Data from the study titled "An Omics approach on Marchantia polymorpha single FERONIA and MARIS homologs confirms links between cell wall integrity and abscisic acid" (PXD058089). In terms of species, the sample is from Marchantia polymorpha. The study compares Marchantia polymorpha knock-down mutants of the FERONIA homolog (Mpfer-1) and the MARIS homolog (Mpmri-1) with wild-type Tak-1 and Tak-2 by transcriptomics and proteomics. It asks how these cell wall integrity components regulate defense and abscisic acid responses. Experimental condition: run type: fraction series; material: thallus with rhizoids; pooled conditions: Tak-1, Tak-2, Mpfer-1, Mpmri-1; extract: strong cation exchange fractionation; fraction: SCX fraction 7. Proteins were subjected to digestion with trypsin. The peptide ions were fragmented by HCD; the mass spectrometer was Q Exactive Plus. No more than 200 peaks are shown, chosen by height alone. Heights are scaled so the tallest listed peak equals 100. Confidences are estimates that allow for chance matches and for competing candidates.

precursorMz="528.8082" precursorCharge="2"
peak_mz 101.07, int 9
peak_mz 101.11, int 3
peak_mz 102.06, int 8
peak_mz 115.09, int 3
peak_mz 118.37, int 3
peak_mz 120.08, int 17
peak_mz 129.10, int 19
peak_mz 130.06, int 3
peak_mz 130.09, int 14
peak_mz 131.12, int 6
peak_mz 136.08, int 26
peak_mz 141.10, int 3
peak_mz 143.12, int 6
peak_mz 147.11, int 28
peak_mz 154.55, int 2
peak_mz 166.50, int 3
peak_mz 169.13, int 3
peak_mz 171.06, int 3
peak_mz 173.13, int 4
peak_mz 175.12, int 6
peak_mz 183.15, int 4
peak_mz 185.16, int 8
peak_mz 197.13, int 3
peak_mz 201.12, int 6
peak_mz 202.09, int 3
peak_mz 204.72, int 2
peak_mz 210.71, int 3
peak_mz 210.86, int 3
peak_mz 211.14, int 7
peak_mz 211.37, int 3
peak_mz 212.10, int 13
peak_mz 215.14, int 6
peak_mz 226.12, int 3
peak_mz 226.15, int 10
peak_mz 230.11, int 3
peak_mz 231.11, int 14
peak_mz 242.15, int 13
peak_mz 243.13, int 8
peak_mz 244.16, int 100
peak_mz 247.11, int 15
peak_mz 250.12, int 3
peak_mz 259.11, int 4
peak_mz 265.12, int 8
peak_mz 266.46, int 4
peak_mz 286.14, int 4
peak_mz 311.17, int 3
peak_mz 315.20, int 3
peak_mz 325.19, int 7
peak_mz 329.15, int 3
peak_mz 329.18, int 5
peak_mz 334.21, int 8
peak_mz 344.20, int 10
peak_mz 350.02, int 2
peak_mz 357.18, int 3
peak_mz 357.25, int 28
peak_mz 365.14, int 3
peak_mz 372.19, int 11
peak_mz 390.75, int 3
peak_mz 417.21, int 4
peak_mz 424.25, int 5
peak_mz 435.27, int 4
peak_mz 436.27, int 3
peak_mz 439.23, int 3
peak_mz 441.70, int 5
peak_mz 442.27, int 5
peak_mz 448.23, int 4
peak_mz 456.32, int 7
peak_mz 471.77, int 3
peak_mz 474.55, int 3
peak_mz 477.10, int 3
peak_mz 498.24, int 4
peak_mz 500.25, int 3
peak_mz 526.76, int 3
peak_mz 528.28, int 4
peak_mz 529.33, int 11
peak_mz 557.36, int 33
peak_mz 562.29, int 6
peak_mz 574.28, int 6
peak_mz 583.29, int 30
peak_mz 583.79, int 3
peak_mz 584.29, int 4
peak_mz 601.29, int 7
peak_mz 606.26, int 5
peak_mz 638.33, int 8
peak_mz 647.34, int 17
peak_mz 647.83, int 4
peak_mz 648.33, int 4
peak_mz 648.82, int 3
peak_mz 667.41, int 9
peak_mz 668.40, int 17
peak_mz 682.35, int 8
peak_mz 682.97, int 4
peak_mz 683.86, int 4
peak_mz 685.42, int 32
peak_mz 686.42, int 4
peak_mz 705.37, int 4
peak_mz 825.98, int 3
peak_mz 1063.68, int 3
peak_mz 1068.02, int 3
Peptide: [-17.0265]-QFIQTVLPK
Chance of being right: 99%
Mods: cyclisation to pyroglutamate on the N-terminus | Theoretical neutral mass: 1055.6015 Da | Precursor error: +0.3 ppm | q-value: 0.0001
Peak identities:
| m/z | ion |
|---|---|
| 101.07 | imm. Q |
| 101.11 | imm. K |
| 120.08 | imm. F |
| 129.10 | y1-H2O |
| 130.09 | y1-NH3 |
| 147.11 | y1 |
| 173.13 | internal TV-CO |
| 183.15 | internal LP-CO |
| 201.12 | internal TV |
| 211.14 | internal LP |
| 212.10 | internal QT-H2O |
| 226.15 | y2-H2O |
| 230.11 | internal QT |
| 231.11 | a2 |
| 242.15 | internal IQ |
| 244.16 | y2 |
| 259.11 | b2 |
| 311.17 | internal QTV-H2O |
| 329.18 | internal QTV |
| 334.21 | y6-H2O(2+) |
| 344.20 | a3 |
| 357.25 | y3 |
| 372.19 | b3 |
| 390.75 | y7-H2O(2+) |
| 442.27 | internal IQTV |
| 456.32 | y4 |
| 500.25 | b4 |
| 557.36 | y5 |
| 583.29 | b5-H2O |
| 584.29 | b5-H2O isotope |
| 601.29 | b5 |
| 667.41 | y6-H2O |
| 668.40 | y6-NH3 |
| 682.35 | b6-H2O |
| 685.42 | y6 |
| 686.42 | y6 isotope |